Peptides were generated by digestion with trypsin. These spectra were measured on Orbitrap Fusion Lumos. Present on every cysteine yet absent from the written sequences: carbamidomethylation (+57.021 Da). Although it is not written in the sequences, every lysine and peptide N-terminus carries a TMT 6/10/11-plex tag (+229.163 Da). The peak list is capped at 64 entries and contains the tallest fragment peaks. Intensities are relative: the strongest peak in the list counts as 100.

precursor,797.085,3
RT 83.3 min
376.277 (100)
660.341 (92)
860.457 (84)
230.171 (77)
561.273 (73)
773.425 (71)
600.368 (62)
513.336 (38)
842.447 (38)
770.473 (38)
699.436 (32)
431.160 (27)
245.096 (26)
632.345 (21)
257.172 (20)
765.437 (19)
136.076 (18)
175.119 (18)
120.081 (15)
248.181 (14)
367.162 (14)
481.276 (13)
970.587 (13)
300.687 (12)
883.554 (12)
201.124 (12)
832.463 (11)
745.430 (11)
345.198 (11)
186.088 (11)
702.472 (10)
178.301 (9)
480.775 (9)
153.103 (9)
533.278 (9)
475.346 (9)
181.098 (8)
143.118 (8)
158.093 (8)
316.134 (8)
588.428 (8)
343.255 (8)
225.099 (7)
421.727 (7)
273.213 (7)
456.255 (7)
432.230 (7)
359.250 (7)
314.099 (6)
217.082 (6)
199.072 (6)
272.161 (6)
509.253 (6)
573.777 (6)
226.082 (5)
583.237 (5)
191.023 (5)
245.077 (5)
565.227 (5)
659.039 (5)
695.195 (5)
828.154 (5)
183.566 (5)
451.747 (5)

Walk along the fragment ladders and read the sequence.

The precursor is at m/z 797.085, its charge is 3+, and its neutral mass is 2388.233 Da.

Take water plus a proton (19.018) as the start and read the y series from the C-terminus:
y1 376.277: +357.259 = K(+229.16)
y2 513.336: +137.059 = H
y3 600.368: +87.032 = S
y4 699.436: +99.068 = V
y5 770.473: +71.037 = A
y6 883.554: +113.081 = L/I
y7 970.587: +87.033 = S
MH+ - last y ion: 1418.65 = a gap, left open

b fragments, read from the N-terminus, starting with one proton (1.007):
b1 345.198: +344.191 = D with the terminal +229.16
b2 432.230: +87.032 = S
b3 561.273: +129.043 = E
b4 660.341: +99.068 = V
b5 773.425: +113.084 = L/I
b6 860.457: +87.032 = S

Between the cleavages of b 860.457 and y 970.587, by the precursor mass: 559.20 = a gap, left open

Putting the steps together: DSEVLS<559.20>SLAVSHK. This is not a full sequence. I and L are not distinguished.

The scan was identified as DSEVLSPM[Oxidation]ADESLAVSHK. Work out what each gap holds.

- PM[Oxidation]ADE: calculated 559.195, observed 559.20
Its calculated mass is 2388.225 Da, and the precursor gives 2388.233.

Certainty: 0.99
Matched peaks: 376.277 -> y1, 660.341 -> b4, 860.457 -> b6, 230.171 -> whole tag, 561.273 -> b3, 773.425 -> b5, 600.368 -> y3, 513.336 -> y2, 842.447 -> b6-18, 770.473 -> y5, 699.436 -> y4, 431.160 -> int(PM[Oxidation]AD), 245.096 -> int(PM[Oxidation]), 632.345 -> a4, 257.172 -> y2^2+, 970.587 -> y7, 300.687 -> y3^2+, 883.554 -> y6, 201.124 -> int(LS), 832.463 -> a6, 745.430 -> a5, 345.198 -> b1, 533.278 -> a3, 316.134 -> int(PM[Oxidation]A), 225.099 -> int(SH), 432.230 -> b2, 359.250 -> y1-17, 217.082 -> int(SE), 199.072 -> int(SE-18), 272.161 -> int(SLA), 245.077 -> int(DE)